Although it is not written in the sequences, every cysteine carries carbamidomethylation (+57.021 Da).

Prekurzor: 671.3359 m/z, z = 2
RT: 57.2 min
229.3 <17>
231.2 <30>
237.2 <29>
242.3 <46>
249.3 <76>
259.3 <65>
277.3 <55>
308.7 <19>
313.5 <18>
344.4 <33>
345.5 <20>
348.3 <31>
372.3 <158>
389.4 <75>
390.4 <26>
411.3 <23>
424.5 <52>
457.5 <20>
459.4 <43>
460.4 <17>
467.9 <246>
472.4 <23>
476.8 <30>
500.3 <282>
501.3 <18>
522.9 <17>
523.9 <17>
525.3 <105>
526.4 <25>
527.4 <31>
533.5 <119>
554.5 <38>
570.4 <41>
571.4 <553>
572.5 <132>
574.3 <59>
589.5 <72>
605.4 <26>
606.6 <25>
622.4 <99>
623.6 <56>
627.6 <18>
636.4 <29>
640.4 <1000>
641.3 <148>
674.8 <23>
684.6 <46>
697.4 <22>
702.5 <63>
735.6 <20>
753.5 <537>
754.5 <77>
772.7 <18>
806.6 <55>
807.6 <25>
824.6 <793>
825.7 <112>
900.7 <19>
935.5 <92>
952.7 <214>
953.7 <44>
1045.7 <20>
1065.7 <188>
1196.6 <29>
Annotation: y3 at 424.5; y4 at 525.3; y5 at 640.4; y6 at 753.5; y7 at 824.6; y8 at 952.7; y9 at 1065.7; y9(2+) at 533.5; b2 at 277.3; b5 at 589.5; b6 at 702.5; y5-H2O at 622.4; y6-H2O at 735.6; y7-H2O at 806.6; y8-NH3 at 935.5; y8-H2O(2+) at 467.9; b2-H2O at 259.3; b3-H2O at 372.3; b4-H2O at 500.3; b5-H2O at 571.4; b6-H2O at 684.6; a2 at 249.3; y4 M+1 at 526.4; y5 M+1 at 641.3; y6 M+1 at 754.5; y7 M+1 at 825.7; y8 M+1 at 953.7
Proposed peptide: EFLQAIDTYNK
Reliability: 99%
Modifications: none; Elemental formula: C61H92N14O20; Calculated monoisotopic mass: 1340.6612 Da; Precursor mass error: -3.0 ppm; Bond coverage: 7 of 10; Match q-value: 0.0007; From protein: Protein timeless (tim, P49021); Protein positions: 692-702; Organism: Drosophila melanogaster; Observed mass: 1340.657 Da; Residues whose order the peaks leave open: E1-F2, Y9-K11

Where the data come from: The origin of the sample is Drosophila melanogaster. Sample details: strain: S2; material: cells, immunoprecipitated gel band. Digestion: trypsin. These are CID spectra acquired on LTQ Orbitrap Elite. The fragment scans are low resolution (about ±0.5 m/z).